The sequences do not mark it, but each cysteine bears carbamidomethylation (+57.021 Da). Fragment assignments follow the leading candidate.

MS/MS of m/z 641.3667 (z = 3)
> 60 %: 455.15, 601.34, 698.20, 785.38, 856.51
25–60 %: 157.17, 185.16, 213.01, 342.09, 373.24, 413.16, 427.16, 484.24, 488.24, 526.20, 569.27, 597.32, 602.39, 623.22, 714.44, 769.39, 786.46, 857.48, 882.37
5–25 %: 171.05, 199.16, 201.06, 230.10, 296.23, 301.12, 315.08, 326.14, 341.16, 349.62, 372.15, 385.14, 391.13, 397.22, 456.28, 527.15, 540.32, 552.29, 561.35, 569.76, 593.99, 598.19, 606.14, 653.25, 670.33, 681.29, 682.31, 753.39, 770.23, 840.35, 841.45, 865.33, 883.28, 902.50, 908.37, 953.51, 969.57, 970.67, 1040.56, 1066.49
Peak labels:
- 373.24: y3 +LIK
- 488.24: y4 +D
- 601.34: y5 +I
- 301.12: y5^2
- 714.44: y6 +I
- 785.38: y7 +A
- 856.51: y8 +A
- 969.57: y9 +I
- 1040.56: y10 +A
- 185.16: b2 +IA
- 397.22: b4 +PD
- 753.39: b7 +LEN
- 882.37: b8 +E
- 953.51: b9 +A
- 1066.49: b10 +I
- 569.27: b11^2 +A
- 865.33: b8-17
- 157.17: a2
- 602.39: y5+i
- 857.48: y8+i
- 883.28: b8+i
First choice: IAPDLENEAIAAIIDLIK, probability 0.99
Modified residues: none
Molecular formula: C87H148N20O28
Precursor mass error: +0.6 ppm
Protein: Dihydroorotate dehydrogenase (quinone) (pyrD, Q113R9)
Position in protein: 232-249
Species: Trichodesmium erythraeum
Order not fixed by the main ion series: I1-A2, P3-D4, L5-N7, L16-K18

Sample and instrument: The sample was prepared from Trichodesmium erythraeum IMS101. Experimental condition: strain: IMS101. Proteins were digested with trypsin. The peptides were measured on Orbitrap Fusion. Fragment tolerance: 0.5 m/z.